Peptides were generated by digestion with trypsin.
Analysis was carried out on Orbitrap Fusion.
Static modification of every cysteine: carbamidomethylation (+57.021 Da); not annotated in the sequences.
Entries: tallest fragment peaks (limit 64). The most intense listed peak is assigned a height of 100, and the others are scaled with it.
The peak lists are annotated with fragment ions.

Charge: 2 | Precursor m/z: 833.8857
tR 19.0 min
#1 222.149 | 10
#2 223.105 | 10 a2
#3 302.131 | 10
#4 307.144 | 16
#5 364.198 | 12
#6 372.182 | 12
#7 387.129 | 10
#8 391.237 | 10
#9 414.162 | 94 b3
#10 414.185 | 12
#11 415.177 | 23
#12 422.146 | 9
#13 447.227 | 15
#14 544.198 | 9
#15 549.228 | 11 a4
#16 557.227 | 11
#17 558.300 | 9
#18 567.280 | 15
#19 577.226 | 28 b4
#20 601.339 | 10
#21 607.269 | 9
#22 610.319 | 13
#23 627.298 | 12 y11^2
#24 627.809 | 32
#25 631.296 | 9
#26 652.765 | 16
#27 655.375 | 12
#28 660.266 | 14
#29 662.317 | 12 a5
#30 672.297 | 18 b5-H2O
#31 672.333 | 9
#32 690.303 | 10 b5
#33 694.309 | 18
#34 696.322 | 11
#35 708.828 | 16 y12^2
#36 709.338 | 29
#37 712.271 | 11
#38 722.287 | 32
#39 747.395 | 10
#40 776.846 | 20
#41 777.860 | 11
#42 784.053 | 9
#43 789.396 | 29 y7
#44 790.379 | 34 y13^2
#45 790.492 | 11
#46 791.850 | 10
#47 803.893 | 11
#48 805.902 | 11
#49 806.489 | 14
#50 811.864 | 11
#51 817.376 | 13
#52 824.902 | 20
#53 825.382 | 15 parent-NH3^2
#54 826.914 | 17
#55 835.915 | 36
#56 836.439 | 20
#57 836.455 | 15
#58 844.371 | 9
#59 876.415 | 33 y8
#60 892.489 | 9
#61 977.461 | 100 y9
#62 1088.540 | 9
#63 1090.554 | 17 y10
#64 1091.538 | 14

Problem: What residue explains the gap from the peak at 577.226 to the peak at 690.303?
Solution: The gap equals 113.077 and corresponds to leucine or isoleucine (L/I), which has a residue mass of 113.084.

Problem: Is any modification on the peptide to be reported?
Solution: No.

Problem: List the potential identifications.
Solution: SYYYITSGENEGKR, probability 99%

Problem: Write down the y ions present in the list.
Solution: y7, y8, y9, y10, y11, y12 and y13.

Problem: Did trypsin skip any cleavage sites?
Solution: 1 found, after K13.